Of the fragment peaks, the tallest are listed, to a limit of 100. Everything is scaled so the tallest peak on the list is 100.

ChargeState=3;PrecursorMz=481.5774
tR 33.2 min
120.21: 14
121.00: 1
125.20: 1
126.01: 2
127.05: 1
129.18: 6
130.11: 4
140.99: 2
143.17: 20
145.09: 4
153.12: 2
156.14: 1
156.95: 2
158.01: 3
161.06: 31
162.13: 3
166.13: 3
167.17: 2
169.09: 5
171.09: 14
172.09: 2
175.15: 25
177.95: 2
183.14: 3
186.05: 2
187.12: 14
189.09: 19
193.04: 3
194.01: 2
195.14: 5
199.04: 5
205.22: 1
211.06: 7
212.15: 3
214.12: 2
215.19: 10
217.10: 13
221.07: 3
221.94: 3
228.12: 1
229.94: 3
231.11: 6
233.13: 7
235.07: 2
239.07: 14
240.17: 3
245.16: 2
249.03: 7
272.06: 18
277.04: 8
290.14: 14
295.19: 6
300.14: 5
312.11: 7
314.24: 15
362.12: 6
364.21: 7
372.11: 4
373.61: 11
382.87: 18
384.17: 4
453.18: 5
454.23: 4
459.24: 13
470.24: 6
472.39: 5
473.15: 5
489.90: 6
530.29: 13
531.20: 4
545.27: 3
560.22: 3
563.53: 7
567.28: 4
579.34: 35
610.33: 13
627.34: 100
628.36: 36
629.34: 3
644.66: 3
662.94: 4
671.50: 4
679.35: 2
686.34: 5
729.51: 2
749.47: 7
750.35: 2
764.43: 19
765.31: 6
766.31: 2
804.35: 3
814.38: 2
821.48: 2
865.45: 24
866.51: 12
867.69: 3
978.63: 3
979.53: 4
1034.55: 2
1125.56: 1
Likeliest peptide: TSEFLTHPAFHR
Confidence: near certain, 99%
Modifications: none; Formula: C66H95N19O18; Matched intensity: 54%; Bonds covered: 11 of 11; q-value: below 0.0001; Neutral mass: 1441.710 Da
Assignments: 120.21 is imm. F; 161.06 is a2; 171.09 is b2-H2O; 175.15 is y1; 189.09 is b2; 290.14 is a3; 295.19 is y2-NH3; 300.14 is b3-H2O; 312.11 is y2; 314.24 is y5 2+; 382.87 is y6 2+; 459.24 is y3; 489.90 is y8 2+; 530.29 is y4; 531.20 is y4 isotope; 610.33 is y5-NH3; 627.34 is y5; 628.36 is y5 isotope; 671.50 is y11 2+; 679.35 is b6; 764.43 is y6; 765.31 is y6 isotope; 865.45 is y7; 866.51 is y7 isotope; 978.63 is y8; 1125.56 is y9

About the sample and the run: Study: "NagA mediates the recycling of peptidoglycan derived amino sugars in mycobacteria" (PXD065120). Organism(s): Mycolicibacterium smegmatis. Recorded for this sample: material: whole cells; medium: Middlebrook 7H9; time: mid-exponential phase (OD600 0.8); genotype: nagA deletion mutant. Protease: trypsin. MS/MS acquired on Orbitrap Fusion. Fragment masses are of low resolution, good to about 0.5 m/z.